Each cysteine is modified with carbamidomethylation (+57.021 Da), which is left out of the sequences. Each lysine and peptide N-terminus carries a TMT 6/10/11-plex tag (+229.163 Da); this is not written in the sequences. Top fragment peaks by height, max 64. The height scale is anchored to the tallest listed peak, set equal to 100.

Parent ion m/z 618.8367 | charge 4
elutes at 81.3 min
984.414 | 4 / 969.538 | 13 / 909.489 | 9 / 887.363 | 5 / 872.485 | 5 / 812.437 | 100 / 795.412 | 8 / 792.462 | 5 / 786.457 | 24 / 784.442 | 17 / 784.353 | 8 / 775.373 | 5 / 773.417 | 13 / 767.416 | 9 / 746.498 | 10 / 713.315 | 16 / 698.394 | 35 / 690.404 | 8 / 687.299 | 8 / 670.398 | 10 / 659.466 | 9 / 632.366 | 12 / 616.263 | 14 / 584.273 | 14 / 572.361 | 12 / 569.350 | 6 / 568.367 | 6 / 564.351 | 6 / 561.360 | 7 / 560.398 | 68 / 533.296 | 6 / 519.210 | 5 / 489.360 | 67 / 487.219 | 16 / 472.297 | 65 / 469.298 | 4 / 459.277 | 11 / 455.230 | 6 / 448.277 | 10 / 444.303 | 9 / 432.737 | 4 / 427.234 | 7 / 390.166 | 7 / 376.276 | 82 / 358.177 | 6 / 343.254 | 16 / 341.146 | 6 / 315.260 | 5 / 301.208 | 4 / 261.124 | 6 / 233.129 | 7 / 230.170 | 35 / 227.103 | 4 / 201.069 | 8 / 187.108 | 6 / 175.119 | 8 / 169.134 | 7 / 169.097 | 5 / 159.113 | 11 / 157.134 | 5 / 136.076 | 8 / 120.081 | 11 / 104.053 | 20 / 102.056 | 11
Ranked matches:
* LEPENPPPYEEAMSVALK - secure, 99%
Mods: only the fixed ones
Calculated mass: 2471.3024 Da
Mass error: +6.2 ppm
Matched intensity: 77%
Bonds covered: 11 of 17
Species: Mus musculus
Observed mass: 2471.318 Da
Identified fragments:
y1: 376.276
y2: 489.360
y3: 560.398
y4: 659.466
y5: 746.498
b1: 343.254
b2: 472.297
b3: 569.350
b4: 698.394
b5: 812.437
b6: 909.489
y12-H2O++: 773.417
b5-NH3: 795.412
a1: 315.260
a2: 444.303
a4: 670.398
a5: 784.442
internal-SV-CO: 159.113
internal-SV-H2O: 169.097
internal-SV: 187.108
internal-EP: 227.103
internal-PY-CO: 233.129
internal-PY: 261.124
internal-PEN: 341.146
internal-PPY: 358.177
internal-PYE: 390.166
internal-PPPY: 455.230
internal-PPYE: 487.219
internal-PYEE: 519.210
internal-PPPYE: 584.273
internal-PPYEE: 616.263
internal-PPYEEA: 687.299
internal-PPPYEE: 713.315
immonium E: 102.056
immonium M: 104.053
immonium Y: 136.076
whole tag: 230.170
Likely also present: AFLEENQLDYIIR (3+, m/z 618.34): y1 175.119, b2 448.277, b3 561.360, y4 564.351, b4 690.404, y6 792.462

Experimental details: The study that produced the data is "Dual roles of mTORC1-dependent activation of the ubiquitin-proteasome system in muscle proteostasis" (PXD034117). The sample originates from Mus musculus. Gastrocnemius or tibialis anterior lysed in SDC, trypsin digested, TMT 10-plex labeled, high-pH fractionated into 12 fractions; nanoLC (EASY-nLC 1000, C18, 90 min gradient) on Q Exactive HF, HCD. Conditions of this sample: material: skeletal muscle. Cleavage enzyme: trypsin. Note that the instrument was Q Exactive HF.